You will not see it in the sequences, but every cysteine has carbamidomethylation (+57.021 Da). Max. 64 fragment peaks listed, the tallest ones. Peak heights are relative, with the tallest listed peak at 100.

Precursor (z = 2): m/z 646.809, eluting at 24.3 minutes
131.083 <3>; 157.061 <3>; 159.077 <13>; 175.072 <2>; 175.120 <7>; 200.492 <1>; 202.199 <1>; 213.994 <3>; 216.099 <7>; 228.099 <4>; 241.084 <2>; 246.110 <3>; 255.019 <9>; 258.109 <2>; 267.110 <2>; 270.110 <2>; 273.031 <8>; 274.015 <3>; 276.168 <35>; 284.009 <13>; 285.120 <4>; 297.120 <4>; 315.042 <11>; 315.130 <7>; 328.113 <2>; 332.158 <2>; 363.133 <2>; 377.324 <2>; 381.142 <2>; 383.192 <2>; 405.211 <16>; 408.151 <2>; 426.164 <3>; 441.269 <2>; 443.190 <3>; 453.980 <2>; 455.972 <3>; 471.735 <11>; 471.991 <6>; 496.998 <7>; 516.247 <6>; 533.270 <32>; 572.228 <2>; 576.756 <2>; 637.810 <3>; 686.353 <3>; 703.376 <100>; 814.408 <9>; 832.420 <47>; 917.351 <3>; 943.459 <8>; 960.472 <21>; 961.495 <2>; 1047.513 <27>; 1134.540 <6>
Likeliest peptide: TGSSQEGLQETR
Match confidence: 99%
Mods: none
Elemental formula: C50H85N17O23
Theoretical neutral mass: 1291.6004 Da
Intensity explained: 78%
Bonds covered: 9 of 11
Protein match: Ubiquitin carboxyl-terminal hydrolase MINDY-2 (MINDY2, Q8NBR6)
Position in protein: 23-34
Species: Homo sapiens
Observed mass: 1291.603 Da
Order taken from the database: T1-G2, G7-L8
What each peak is: 131.08 = a2, 157.06 = internal SS-18, 159.08 = b2, 175.07 = internal SS, 175.12 = y1, 216.10 = internal SQ, 228.10 = b3-18, 246.11 = b3, 258.11 = internal QE, 276.17 = y2, 315.13 = b4-18, 405.21 = y3, 443.19 = b5-18, 471.74 = y8-18^2, 516.25 = y4-17, 533.27 = y4, 572.23 = b6-18, 637.81 = precursor-18^2, 686.35 = y6-17, 703.38 = y6, 814.41 = y7-18, 832.42 = y7, 943.46 = y8-17, 960.47 = y8, 1047.51 = y9, 1134.54 = y10

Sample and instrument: This one is from Homo sapiens. Method used for fragmentation: HCD.